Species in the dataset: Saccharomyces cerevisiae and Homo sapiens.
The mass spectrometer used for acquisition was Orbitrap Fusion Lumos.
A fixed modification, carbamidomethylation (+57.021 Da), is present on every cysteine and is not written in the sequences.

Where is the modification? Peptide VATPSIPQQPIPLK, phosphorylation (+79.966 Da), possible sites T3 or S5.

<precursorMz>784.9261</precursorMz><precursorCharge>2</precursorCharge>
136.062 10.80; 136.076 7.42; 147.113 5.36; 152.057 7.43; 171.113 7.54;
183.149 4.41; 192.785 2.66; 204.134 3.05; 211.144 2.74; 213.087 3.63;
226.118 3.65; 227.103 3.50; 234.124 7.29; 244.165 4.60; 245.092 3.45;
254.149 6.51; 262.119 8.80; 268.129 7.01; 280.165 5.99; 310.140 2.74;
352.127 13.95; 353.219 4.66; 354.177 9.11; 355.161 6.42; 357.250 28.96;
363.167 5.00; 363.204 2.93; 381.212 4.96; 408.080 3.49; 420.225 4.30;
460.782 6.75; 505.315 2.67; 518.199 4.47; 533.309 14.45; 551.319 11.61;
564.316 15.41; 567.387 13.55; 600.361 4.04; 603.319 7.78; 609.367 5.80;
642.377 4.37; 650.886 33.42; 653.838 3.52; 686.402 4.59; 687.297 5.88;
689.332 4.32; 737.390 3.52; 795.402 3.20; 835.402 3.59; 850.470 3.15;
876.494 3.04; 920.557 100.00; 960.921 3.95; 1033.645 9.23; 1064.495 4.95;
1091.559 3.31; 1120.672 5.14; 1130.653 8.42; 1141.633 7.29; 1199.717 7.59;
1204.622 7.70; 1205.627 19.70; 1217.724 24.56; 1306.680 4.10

The modification is placed on T3, which gives VAT[Phospho]PSIPQQPIPLK. The ions b_3 at 352.127, y_11++ at 609.367 and y_11 at 1217.724 fit T3 and not S5.

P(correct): 0.99
Peak labels:
* 147.113 = y_1
* 171.113 = b_2
* 183.149 = IP-CO internal
* 211.144 = IP internal
* 226.118 = PQ internal
* 254.149 = b_3-H3PO4
* 352.127 = b_3
* 354.177 = PQQ internal
* 357.250 = y_3
* 460.782 = y_8++
* 518.199 = b_5-H2O
* 551.319 = b_6-H3PO4
* 564.316 = PQQPI internal
* 567.387 = y_5
* 600.361 = y_11-H2O++
* 609.367 = y_11++
* 650.886 = y_12-H3PO4++
* 686.402 = y_13-H3PO4++
* 920.557 = y_8
* 1033.645 = y_9
* 1120.672 = y_10
* 1199.717 = y_11-H2O
* 1217.724 = y_11